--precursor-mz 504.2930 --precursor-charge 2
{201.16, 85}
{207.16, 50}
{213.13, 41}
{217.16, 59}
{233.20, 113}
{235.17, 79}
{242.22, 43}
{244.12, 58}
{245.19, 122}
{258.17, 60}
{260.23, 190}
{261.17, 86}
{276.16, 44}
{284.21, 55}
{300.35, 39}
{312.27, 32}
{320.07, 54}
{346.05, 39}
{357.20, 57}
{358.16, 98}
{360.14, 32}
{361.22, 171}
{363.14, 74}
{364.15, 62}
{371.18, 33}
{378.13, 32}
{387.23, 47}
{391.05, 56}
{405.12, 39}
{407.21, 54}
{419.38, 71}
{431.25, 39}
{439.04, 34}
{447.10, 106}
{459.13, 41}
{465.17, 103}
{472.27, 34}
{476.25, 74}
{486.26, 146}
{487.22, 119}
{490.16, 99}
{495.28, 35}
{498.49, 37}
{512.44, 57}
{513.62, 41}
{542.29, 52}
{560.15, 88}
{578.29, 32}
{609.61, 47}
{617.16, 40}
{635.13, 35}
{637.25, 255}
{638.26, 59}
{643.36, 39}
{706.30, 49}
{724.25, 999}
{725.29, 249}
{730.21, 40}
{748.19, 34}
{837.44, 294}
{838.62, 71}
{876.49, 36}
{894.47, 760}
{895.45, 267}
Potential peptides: {"LGISFETIK": "secure"}
Formula: C47H78N10O14
Calculated mass: 1006.5699 Da
Precursor mass error: +1.5 ppm
Matched intensity: 56%
Bond coverage: 7 of 8
Organism: Bacillus subtilis
Residues the ladder does not order: I8-K9
Annotation: 242.22 = y2-H2O, 260.23 = y2, 284.21 = b3, 361.22 = y3, 371.18 = b4, 472.27 = y4-H2O, 490.16 = y4, 637.25 = y5, 638.26 = y5 iso1, 706.30 = y6-H2O, 724.25 = y6, 725.29 = y6 iso1, 837.44 = y7, 838.62 = y7 iso1, 876.49 = y8-H2O, 894.47 = y8, 895.45 = y8 iso1

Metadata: Species sampled: Bacillus subtilis subsp. subtilis NCIB 3610 = ATCC 6051 = DSM 10. Sample conditions: strain: NCIB 3610; material: pellicle biofilm cells; time: 28 h. Cleavage enzyme: trypsin. Frag. method: HCD. Expect fragment mass errors of up to 0.5 m/z.